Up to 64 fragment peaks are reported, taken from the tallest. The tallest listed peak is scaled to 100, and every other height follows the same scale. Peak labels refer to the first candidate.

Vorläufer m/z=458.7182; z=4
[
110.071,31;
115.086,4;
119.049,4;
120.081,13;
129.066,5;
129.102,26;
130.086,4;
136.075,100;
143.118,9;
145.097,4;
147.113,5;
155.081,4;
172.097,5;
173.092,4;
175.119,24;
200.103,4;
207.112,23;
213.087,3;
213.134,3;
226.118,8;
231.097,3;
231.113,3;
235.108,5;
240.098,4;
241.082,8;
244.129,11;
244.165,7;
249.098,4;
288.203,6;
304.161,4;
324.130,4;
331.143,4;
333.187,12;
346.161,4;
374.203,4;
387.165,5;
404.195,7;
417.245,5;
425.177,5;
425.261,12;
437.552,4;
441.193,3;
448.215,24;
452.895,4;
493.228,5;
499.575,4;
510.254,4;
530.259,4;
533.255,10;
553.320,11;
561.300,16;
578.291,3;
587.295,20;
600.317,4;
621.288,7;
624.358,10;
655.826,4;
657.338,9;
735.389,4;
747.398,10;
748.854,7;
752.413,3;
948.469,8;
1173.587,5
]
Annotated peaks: 175.119 (y1+) | 333.187 (y3+) | 448.215 (y4+) | 561.300 (y5+) | 948.469 (y9+) | 1173.587 (y11+) | 587.295 (y11++) | 655.826 (y12++) | 437.552 (y12+++) | 748.854 (y14++) | 499.575 (y14+++) | 533.255 (y15+++) | 235.108 (b2+) | 530.259 (y10-NH3++) | 578.291 (y11-H2O++) | 207.112 (a2+) | 145.097 (int(AT-CO)) | 155.081 (int(AT-H2O)) | 173.092 (int(AT)) | 226.118 (int(PQ)) | 244.129 (int(DK)) | 324.130 (int(GEH)) | 425.177 (int(TGEH)) | 110.071 (H immonium) | 136.075 (Y immonium)
Matches:
1. YATGEHPQGSDKLDSAR: 99%
Chemical formula: C76H118N24O29
Monoisotopic mass: 1830.8497 Da
Mass error: -3.2 ppm
Intensity explained: 59%
Observed mass: 1830.844 Da
Residues whose order the peaks leave open: Y1-A2, G4-E5, P7-Q8, G9-K12, S15-A16

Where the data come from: Experimental condition: organism: Brassica napus; material: rapeseed protein isolate; extract: alkaline extraction, acid precipitation, soluble at pH 7.2, ultrafiltration 3 kDa. The proteins were cleaved with trypsin. Fragment spectra were generated by HCD and measured on Orbitrap Exploris 480.